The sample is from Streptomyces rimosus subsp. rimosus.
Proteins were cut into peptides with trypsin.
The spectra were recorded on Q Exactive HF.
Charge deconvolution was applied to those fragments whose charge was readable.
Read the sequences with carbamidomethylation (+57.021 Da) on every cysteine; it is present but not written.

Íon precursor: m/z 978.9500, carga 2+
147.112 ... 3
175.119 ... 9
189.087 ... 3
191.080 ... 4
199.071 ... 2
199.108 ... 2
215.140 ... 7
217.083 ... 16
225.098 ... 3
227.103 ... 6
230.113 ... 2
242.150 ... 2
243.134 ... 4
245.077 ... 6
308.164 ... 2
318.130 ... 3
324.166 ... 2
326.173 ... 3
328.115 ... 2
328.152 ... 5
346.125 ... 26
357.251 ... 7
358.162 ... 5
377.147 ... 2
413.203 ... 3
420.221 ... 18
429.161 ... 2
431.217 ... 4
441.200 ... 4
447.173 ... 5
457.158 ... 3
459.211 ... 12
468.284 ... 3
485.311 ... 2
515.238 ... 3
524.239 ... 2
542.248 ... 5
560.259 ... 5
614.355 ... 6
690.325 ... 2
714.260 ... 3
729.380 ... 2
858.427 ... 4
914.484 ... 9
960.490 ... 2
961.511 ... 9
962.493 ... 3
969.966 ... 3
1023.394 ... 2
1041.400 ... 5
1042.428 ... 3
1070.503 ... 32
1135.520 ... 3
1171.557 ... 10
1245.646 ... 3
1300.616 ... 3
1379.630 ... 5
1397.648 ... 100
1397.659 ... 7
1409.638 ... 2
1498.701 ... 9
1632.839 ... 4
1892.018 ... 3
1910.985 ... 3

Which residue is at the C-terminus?
K = lysine.

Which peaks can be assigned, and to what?
147.11 -> y1+, 189.09 -> a2+, 199.07 -> b2-H2O+, 199.11 -> int(TP), 215.14 -> int(LT), 217.08 -> b2+, 227.10 -> int(PE), 243.13 -> int(EL), 245.08 -> int(DE), 318.13 -> a3+, 328.12 -> b3-H2O+, 328.15 -> int(TPE), 346.13 -> b3+, 357.25 -> y3+, 358.16 -> int(DEL), 431.22 -> a4+, 441.20 -> b4-H2O+, 457.16 -> int(PDED), 459.21 -> b4+, 468.28 -> y4-NH3+, 485.31 -> y4+, 542.25 -> b5-H2O+, 560.26 -> b5+, 614.36 -> y5+, 690.33 -> y12-H2O++, 714.26 -> int(PDEDEQ), 729.38 -> y6+, 858.43 -> y7+, 1070.50 -> y9+, 1171.56 -> y10+, 1379.63 -> y12-H2O+, 1397.65 -> y12+, 1498.70 -> y13+

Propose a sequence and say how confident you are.
TDELTPETPDEDEQPIK
Confidence: very strong, 99%

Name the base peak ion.
m/z: 1397.648 | Ion: y12+ | Description: the last 12 residues (PETPDEDEQPIK), charge 1+

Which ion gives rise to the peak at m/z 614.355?
The ion y5+ gives the peak at m/z 614.355; it corresponds to the last 5 residues (EQPIK), charge 1+.

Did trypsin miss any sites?
Zero missed sites.